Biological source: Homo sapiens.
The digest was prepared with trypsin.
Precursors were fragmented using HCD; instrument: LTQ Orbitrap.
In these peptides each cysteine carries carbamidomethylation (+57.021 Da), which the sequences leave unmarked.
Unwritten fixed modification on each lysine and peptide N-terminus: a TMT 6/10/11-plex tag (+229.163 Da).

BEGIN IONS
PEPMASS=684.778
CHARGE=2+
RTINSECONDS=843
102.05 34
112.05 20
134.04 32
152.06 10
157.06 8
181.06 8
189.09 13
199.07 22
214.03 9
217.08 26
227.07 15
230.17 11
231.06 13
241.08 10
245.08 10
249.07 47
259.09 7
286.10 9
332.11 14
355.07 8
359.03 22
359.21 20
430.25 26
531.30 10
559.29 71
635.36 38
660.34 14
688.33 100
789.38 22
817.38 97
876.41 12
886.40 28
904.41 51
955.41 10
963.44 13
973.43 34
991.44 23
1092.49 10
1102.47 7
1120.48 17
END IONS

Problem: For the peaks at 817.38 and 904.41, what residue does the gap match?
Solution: A residue mass of 87.03, that of serine (S), matches the observed gap of 87.03.

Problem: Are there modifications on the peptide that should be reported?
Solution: No, there is none to report.

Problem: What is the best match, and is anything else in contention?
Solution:
1. EAEEESSEDD | 99%

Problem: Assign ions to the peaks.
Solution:
| m/z | ion |
|---|---|
| 102.05 | immonium E |
| 134.04 | y1 |
| 189.09 | ES-CO internal |
| 199.07 | ES-H2O internal |
| 217.08 | ES internal |
| 227.07 | ED-H2O internal |
| 230.17 | tag ion |
| 231.06 | y2-H2O |
| 241.08 | EE-H2O internal |
| 245.08 | ED internal |
| 249.07 | y2 |
| 259.09 | EE internal |
| 332.11 | SED internal |
| 359.21 | b1 |
| 430.25 | b2 |
| 531.30 | a3 |
| 559.29 | b3 |
| 660.34 | a4 |
| 688.33 | b4 |
| 789.38 | a5 |
| 817.38 | b5 |
| 876.41 | a6 |
| 886.40 | b6-H2O |
| 904.41 | b6 |
| 963.44 | a7 |
| 973.43 | b7-H2O |
| 991.44 | b7 |
| 1092.49 | a8 |
| 1102.47 | b8-H2O |
| 1120.48 | b8 |

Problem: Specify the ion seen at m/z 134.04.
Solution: The peak at m/z 134.04 is the ion y1, which here means the last residue (D), charge 1+.

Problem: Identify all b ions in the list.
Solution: b1, b2, b3, b4, b5, b6, b7 and b8.

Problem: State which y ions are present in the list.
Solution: y1 and y2.